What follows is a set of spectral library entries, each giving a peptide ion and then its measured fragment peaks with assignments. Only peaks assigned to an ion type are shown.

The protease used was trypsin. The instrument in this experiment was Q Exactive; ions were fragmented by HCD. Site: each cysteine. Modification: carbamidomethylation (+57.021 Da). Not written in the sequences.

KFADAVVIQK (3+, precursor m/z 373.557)
84.044;7.9 imm(Q-NH3),
84.081;53.8 imm(K-NH3),
86.096;100.0 imm(L/I),
101.071;17.8 imm(Q),
120.081;3.8 imm(F),
129.102;22.8 y1-H2O,
130.087;7.1 y1-NH3,
147.113;15.4 y1,
171.149;3.8 internal VV-CO,
185.165;16.7 internal VI-CO,
199.144;2.4 internal VV,
213.160;6.9 internal VI,
242.150;16.5 internal IQ,
244.165;6.9 y4++,
248.175;3.5 a2,
257.161;23.8 y2-H2O,
258.144;37.5 y2-NH3,
275.171;25.9 y2,
329.197;5.0 b3-H2O,
334.138;5.1 internal FAD,
341.218;5.0 internal VIQ,
347.207;10.2 b3,
357.177;4.0 internal ADAV,
371.228;2.9 y3-NH3,
388.255;38.0 y3,
405.176;5.2 internal FADA,
444.224;8.0 b4-H2O,
462.234;12.7 b4,
487.269;2.5 y9-NH3++,
487.324;45.2 y4,
505.276;8.6 a5,
515.260;7.0 b5-H2O,
533.272;42.1 b5,
586.391;4.0 y5,
604.344;5.4 a6,
614.327;3.4 b6-H2O,
632.339;16.5 b6
Confidence in the match: 0.99

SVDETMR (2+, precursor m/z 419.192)
60.044;6.8 a1,
72.081;20.6 imm(V),
74.060;3.0 imm(T),
84.044;1.9 imm(E-H2O),
102.055;3.7 imm(E),
104.053;1.3 imm(M),
112.087;1.2 imm(R-NH3),
158.092;2.0 y1-NH3,
159.113;100.0 a2,
175.119;9.7 y1,
187.108;14.5 b2,
205.101;1.1 internal TM-CO,
215.103;1.1 internal VD,
217.082;1.8 internal DE-CO,
233.096;1.0 internal TM,
245.077;2.9 internal DE,
289.133;3.4 y2-NH3,
302.135;1.6 b3,
306.159;1.9 y2,
328.113;1.5 internal DET-H2O,
346.124;2.5 internal DET,
390.180;1.7 y3-NH3,
407.208;6.2 y3,
518.238;1.6 y4-H2O,
536.250;9.6 y4,
633.267;1.5 y5-H2O,
651.276;33.8 y5
Confidence in the match: 0.99